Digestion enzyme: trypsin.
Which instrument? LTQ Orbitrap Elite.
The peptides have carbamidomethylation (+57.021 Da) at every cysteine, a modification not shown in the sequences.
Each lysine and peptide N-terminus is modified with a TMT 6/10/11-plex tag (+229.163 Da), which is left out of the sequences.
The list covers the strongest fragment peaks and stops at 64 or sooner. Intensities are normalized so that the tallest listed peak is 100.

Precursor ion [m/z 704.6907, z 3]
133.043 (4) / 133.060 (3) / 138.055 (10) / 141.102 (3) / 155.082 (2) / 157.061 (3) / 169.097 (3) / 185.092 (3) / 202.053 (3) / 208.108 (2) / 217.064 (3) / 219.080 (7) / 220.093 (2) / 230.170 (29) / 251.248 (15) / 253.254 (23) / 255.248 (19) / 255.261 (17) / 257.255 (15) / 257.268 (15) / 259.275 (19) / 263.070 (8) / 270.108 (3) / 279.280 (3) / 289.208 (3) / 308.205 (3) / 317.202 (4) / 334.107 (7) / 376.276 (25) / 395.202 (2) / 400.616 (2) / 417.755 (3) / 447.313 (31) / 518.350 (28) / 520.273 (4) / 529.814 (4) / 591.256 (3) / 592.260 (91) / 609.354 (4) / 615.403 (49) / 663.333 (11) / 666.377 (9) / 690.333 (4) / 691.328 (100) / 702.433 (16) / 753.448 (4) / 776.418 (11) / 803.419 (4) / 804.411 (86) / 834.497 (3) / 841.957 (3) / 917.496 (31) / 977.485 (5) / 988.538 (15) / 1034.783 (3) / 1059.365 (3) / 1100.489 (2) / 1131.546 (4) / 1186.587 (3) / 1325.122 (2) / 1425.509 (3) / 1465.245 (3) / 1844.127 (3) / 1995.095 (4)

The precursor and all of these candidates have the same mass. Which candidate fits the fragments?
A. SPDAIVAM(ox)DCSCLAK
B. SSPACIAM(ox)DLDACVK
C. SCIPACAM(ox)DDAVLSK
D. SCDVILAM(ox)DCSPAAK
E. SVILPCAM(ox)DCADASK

SCDVILAM(ox)DCSPAAK, labeled D.

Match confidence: confident, 99%
Matched peaks: y1 at 376.276 | y2 at 447.313 | y3 at 518.350 | y4 at 615.403 | y4^2 at 308.205 | y5 at 702.433 | y7 at 977.485 | b1 at 317.202 | b3 at 592.260 | b4 at 691.328 | b5 at 804.411 | b6 at 917.496 | b7 at 988.538 | a1 at 289.208 | a4 at 663.333 | a5 at 776.418 | int(PA-CO) at 141.102 | int(PA) at 169.097 | int(SP) at 185.092 | int(AM(ox)) at 219.080 | int(M(ox)D) at 263.070 | int(AM(ox)D) at 334.107 | Imm-C(cam) at 133.043 | intact tag at 230.170